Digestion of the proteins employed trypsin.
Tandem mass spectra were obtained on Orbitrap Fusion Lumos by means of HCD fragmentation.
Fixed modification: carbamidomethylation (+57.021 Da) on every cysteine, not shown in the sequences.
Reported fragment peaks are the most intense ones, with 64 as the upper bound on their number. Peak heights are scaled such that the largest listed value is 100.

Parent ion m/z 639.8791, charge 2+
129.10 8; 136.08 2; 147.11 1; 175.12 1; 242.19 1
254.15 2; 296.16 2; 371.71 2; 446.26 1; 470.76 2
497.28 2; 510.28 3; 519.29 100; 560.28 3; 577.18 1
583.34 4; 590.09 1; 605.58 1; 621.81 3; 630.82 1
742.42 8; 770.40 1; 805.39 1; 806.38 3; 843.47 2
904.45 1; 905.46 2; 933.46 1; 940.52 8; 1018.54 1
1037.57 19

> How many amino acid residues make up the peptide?
12 residues long.

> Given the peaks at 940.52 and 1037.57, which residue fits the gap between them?
Peak-to-peak difference 97.05; matches proline (P), residue mass 97.05.

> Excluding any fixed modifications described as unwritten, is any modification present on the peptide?
No, none to report.

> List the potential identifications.
IKPPTPAVSNVR, 0.99

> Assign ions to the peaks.
y1 at 175.12, b2 at 242.19, internal PPT at 296.16, y7++ at 371.71, y9++ at 470.76, y10-H2O++ at 510.28, y10++ at 519.29, y11++ at 583.34, y7 at 742.42, y8 at 843.47, y9 at 940.52, y10 at 1037.57

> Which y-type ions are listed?
y1, y7, y8, y9, y10 and y11.

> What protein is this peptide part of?
Structural maintenance of chromosomes flexible hinge domain-containing protein 1 (SMCHD1, A6NHR9), residues 1495 to 1506.

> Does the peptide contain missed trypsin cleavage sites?
There are none.

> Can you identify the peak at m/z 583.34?
m/z 583.34 is due to y11++, that is, the last 11 residues (KPPTPAVSNVR), charge 2+.